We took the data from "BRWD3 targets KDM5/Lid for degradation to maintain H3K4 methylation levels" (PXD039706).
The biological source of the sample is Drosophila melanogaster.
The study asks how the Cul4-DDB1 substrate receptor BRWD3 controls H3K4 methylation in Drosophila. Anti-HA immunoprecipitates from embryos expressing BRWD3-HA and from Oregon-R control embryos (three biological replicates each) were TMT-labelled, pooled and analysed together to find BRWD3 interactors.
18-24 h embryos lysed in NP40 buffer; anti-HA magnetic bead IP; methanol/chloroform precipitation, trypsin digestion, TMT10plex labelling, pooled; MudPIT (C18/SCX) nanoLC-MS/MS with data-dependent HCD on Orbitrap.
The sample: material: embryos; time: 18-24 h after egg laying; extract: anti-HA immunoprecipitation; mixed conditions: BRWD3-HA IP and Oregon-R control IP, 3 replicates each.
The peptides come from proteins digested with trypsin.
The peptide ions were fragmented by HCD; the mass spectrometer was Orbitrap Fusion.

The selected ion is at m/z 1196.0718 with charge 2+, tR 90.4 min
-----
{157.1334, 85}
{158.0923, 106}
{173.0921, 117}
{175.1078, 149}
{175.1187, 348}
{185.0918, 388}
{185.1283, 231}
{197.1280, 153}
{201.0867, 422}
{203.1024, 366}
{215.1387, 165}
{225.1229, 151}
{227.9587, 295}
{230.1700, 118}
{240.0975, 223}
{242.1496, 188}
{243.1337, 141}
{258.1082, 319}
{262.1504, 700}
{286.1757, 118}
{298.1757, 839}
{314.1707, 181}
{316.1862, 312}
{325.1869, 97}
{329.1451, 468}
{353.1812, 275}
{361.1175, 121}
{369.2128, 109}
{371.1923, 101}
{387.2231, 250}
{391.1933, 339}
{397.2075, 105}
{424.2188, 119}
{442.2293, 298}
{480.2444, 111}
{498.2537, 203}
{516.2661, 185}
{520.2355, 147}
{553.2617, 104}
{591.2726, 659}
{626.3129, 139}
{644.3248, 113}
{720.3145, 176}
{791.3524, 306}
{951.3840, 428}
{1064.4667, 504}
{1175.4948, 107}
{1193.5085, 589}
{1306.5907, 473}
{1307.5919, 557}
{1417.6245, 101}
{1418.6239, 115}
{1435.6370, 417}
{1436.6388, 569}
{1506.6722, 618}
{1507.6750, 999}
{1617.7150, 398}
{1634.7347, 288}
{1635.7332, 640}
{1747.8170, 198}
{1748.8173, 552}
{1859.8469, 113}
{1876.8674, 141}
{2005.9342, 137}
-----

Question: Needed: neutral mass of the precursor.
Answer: 2390.129 Da, where the mass equals 2 times (m/z − 1.00728).

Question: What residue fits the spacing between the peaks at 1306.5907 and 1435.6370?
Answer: A gap of 129.0463 fits glutamate (E), residue mass 129.0426.

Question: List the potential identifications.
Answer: TTLAEQLQAEIELC[+57.0215]AEAEESR (prob. 99%)

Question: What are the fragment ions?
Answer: 175.1187 y1, 262.1504 y2, 391.1933 y3, 520.2355 y4, 591.2726 y5, 720.3145 y6, 791.3524 y7, 951.3840 y8, 1064.4667 y9, 1193.5085 y10, 1306.5907 y11, 1435.6370 y12, 1506.6722 y13, 1634.7347 y14, 1747.8170 y15, 203.1024 b2, 316.1862 b3, 387.2231 b4, 516.2661 b5, 644.3248 b6, 158.0923 y1-NH3, 1175.4948 y10-H2O, 1417.6245 y12-H2O, 1617.7150 y14-NH3, 185.0918 b2-H2O, 298.1757 b3-H2O, 369.2128 b4-H2O, 498.2537 b5-H2O, 626.3129 b6-H2O, 175.1078 a2, 157.1334 internal-LA-CO, 173.0921 internal-AE-CO, 185.1283 internal-LA, 197.1280 internal-TL-H2O, 201.0867 internal-AE, 215.1387 internal-TL, 225.1229 internal-EI-H2O, 240.0975 internal-EQ-H2O, 242.1496 internal-QL, 243.1337 internal-EI, 258.1082 internal-EQ, 286.1757 internal-TLA, 314.1707 internal-LAE, 329.1451 internal-AEQ, 353.1812 internal-EQL-H2O, 361.1175 internal-C[+57.0215]AE, 371.1923 internal-EQL, 442.2293 internal-LAEQ, 1307.5919 y11 iso1, 1418.6239 y12-H2O iso1, 1436.6388 y12 iso1, 1507.6750 y13 iso1

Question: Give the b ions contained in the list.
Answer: b2, b3, b4, b5 and b6.

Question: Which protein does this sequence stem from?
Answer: Myosin heavy chain, non-muscle (zip, Q99323), residues 974 to 994 (shared; other genes: 1).